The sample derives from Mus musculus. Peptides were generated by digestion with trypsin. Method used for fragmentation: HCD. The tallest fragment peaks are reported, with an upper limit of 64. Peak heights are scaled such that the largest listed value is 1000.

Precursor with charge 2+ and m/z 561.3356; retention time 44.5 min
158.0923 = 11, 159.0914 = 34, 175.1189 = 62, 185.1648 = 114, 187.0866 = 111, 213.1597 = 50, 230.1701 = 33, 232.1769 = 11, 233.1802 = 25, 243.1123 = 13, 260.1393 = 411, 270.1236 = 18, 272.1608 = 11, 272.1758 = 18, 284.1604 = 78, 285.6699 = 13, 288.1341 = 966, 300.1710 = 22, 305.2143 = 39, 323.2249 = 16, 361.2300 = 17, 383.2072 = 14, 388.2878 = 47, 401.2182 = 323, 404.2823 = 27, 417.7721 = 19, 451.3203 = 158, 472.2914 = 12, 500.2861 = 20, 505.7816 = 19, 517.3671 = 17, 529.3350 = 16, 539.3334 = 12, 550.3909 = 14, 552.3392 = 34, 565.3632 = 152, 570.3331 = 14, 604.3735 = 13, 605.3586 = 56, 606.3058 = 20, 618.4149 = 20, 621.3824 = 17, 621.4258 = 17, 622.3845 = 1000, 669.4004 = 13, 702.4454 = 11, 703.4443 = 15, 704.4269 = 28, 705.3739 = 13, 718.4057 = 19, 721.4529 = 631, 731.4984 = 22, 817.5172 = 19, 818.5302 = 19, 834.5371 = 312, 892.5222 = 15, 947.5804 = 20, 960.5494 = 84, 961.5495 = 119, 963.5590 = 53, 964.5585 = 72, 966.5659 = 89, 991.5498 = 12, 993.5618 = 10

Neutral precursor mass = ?
1120.657 Da, which is the difference m/z − 1.00728 multiplied by 2.

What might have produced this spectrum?
1. TWLVGNK[TMTpro] (0.98)

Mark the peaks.
622.3845 y3 | 288.1341 b2 | 721.4529 y4 | 260.1393 a2 | 401.2182 b3 | 834.5371 y5 | 451.3203 y1 | 565.3632 y2 | 185.1648 internal LV-CO | 605.3586 y3-NH3 | 213.1597 internal LV | 305.2143 whole tag | 159.0914 Imm-W | 704.4269 y4-NH3 | 300.1710 internal WL | 500.2861 b4 | 417.7721 y5++ | 817.5172 y5-NH3 | 272.1758 internal WL-CO | 270.1236 b2-H2O | 361.2300 y4++ | 703.4443 y4-H2O | 383.2072 b3-H2O | 604.3735 y3-H2O | 472.2914 a4